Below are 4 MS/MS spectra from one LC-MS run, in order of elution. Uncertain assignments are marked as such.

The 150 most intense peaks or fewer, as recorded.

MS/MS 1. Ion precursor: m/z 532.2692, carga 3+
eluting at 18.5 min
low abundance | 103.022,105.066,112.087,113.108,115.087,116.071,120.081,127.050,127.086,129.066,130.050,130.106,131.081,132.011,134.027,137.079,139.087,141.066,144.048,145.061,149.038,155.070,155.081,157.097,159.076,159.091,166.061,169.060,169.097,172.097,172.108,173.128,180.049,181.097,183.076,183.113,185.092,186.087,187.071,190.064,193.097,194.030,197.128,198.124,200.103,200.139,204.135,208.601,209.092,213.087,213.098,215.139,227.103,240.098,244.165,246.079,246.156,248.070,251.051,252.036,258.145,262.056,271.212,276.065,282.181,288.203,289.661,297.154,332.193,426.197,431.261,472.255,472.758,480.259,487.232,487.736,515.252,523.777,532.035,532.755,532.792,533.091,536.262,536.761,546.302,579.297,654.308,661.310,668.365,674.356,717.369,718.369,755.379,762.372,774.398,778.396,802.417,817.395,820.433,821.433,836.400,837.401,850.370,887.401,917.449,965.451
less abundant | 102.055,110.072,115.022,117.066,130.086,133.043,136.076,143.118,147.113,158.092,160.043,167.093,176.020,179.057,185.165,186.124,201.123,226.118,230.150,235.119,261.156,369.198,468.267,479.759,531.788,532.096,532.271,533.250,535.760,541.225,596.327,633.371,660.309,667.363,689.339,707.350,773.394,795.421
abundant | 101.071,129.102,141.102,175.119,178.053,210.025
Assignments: 175.119 = y1+, 101.071 = imm Q, 110.072 = imm H, 532.271 = parent+++, 102.055 = a1+, 667.363 = y5+, 596.327 = y4+, 541.225 = b5-H2O+, 158.092 = y1-NH3+, 795.421 = y6+, 468.267 = y3+, 369.198 = y2+, 187.071 = b2+, 654.308 = b6-H2O+, 159.076 = a2+, 112.087 = imm R-NH3, 169.060 = b2-H2O+, 426.197 = b4-H2O+, 668.365 = y5+ iso1, 579.297 = y4-NH3+, 778.396 = y6-NH3+, 297.154 = b3-H2O+
Call: EGKEDLQQAQVH[+57.0215]R
Estimated probability: 0.90
Modifications: carbamidomethylation on H12
Explained intensity: 20%
Order not fixed by the main ion series: E1-G2, K3-Q7

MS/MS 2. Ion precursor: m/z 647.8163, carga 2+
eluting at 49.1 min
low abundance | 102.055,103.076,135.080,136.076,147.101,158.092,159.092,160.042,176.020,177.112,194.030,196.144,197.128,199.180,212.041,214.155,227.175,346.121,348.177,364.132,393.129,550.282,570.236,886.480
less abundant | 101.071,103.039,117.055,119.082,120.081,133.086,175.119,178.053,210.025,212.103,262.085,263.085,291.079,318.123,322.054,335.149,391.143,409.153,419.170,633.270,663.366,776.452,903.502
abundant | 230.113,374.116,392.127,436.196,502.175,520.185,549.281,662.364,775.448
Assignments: 662.364 = y5+, 549.281 = y4+, 436.196 = y3+, 392.127 = b3+, 775.448 = y6+, 230.113 = internal TQ, 374.116 = b3-H2O+, 502.175 = b4-H2O+, 520.185 = b4+, 212.103 = internal TQ-H2O, 175.119 = y1+, 263.085 = a2+, 663.366 = y5+ iso1, 120.081 = imm F, 101.071 = imm Q, 633.270 = b5+, 335.149 = y2+, 419.170 = y3-NH3+, 776.452 = y6+ iso1, 262.085 = internal TC[+57.0215], 318.123 = y2-NH3+, 903.502 = y7+, 291.079 = b2+, 550.282 = y4+ iso1, 364.132 = a3+, 393.129 = b3+ iso1, 158.092 = y1-NH3+, 199.180 = internal IL-CO, 886.480 = y7-NH3+, 227.175 = internal IL
Call: C[+39.9949]FTQILLTC[+57.0215]R
Estimated probability: 0.35
Also possible: C[+39.9949]FTQILITC[+57.0215]R (confidence 0.35)

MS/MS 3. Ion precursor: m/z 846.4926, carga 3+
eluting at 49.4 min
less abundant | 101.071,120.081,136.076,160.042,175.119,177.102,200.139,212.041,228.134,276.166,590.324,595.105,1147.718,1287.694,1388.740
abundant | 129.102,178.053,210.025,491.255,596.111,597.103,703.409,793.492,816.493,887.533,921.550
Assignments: 491.255 = y4+, 816.493 = y7+, 703.409 = y6+, 887.533 = y8+, 921.550 = b10+, 793.492 = b9+, 120.081 = b3-H2O++, 590.324 = y5+, 101.071 = imm Q, 1388.740 = y13+, 1287.694 = y12+, 228.134 = internal VQ, 1147.718 = b12+, 175.119 = y1+, 200.139 = b2+, 276.166 = y2+
Call: KAGGIGPLVQLLTGTNQALLVNTTR picked at isotope +2
Estimated probability: 0.99
Modifications: none
Explained intensity: 54%
Order not fixed by the main ion series: K1-A2, G3-V9, G14-Q17, N22-T23

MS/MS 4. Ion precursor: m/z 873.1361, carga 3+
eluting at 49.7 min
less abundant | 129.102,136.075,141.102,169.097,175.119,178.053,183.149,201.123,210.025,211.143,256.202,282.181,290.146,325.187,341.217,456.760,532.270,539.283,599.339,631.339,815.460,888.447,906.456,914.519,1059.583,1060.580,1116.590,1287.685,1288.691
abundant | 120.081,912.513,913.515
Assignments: 912.513 = y8+, 913.515 = y8+ iso1, 120.081 = imm F, 175.119 = y1+, 169.097 = internal PA, 1059.583 = y9+, 325.187 = internal PLN, 906.456 = b8+, 136.075 = imm Y, 599.339 = b5+, 815.460 = y7+, 631.339 = y5+, 1287.685 = y11+, 282.181 = internal PAI, 456.760 = y8++, 141.102 = internal PA-CO, 1060.580 = y9+ iso1, 290.146 = y2+, 183.149 = internal PL-CO, 888.447 = b8-H2O+, 1288.691 = y11+ iso1, 532.270 = y4+, 539.283 = internal PLNVD, 211.143 = internal PL, 914.519 = y8+ iso2, 1116.590 = b10+
Call: KLEEVYGSPLNVDLFPAIVLEDR picked at isotope +1
Estimated probability: 0.99
Modifications: none
Explained intensity: 87%
Order not fixed by the main ion series: K1-V5, Y6-S8, P9-L10, N11-V12, D13-L14, A17-I18, L20-E21

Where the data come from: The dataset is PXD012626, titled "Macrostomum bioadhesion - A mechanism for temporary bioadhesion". The specimen is from Macrostomum lignano. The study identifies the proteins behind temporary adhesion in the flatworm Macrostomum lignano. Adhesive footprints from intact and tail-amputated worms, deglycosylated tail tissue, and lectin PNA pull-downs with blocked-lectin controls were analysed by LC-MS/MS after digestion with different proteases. Experimental condition: strain: DV1; material: adhesive footprints. enzyme=trypsin. Tandem mass spectra were obtained on Q Exactive by means of HCD fragmentation.